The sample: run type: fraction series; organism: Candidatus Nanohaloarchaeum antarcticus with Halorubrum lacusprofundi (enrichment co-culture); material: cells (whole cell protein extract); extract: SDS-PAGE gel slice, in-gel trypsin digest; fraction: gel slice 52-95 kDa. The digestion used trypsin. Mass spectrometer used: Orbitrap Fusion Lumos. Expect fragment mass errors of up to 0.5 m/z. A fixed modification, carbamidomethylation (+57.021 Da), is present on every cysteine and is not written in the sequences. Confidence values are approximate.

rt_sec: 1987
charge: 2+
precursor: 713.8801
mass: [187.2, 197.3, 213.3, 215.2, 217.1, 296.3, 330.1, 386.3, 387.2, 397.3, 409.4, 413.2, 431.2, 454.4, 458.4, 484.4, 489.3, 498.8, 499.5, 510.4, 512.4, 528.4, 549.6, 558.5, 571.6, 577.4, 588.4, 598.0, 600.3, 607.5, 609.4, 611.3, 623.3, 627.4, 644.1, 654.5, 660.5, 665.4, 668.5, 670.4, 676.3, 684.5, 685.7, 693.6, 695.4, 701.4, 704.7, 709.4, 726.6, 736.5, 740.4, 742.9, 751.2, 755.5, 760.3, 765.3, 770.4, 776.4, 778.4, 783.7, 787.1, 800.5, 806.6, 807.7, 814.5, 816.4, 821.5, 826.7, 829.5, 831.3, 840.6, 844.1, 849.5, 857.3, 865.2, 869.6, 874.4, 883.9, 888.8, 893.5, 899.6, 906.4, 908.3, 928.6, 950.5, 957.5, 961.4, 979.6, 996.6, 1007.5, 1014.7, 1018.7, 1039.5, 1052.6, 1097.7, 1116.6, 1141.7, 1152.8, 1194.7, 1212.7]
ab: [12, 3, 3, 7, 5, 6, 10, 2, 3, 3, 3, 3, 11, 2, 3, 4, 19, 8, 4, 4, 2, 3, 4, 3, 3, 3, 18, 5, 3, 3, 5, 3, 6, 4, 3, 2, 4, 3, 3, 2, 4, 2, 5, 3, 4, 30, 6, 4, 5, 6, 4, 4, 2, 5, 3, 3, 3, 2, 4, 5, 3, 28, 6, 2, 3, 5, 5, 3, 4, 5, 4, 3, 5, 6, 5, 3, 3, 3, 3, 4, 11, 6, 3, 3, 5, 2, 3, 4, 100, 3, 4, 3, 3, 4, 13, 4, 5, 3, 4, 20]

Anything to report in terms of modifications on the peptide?
No, none.

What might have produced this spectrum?
DVDTPVVLVGGAER
How sure: confident, 99%
Close rivals: -

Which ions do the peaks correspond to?
187.2 = a_2, 215.2 = b_2, 330.1 = b_3, 413.2 = b_4-H2O, 431.2 = b_4, 489.3 = y_5, 498.8 = y_10^2, 588.4 = y_6, 609.4 = b_6-H2O, 627.4 = b_6, 684.5 = y_7-NH3, 701.4 = y_7, 800.5 = y_8, 821.5 = b_8-H2O, 899.6 = y_9, 979.6 = y_10-NH3, 996.6 = y_10, 1052.6 = b_11, 1097.7 = y_11, 1194.7 = y_12-H2O, 1212.7 = y_12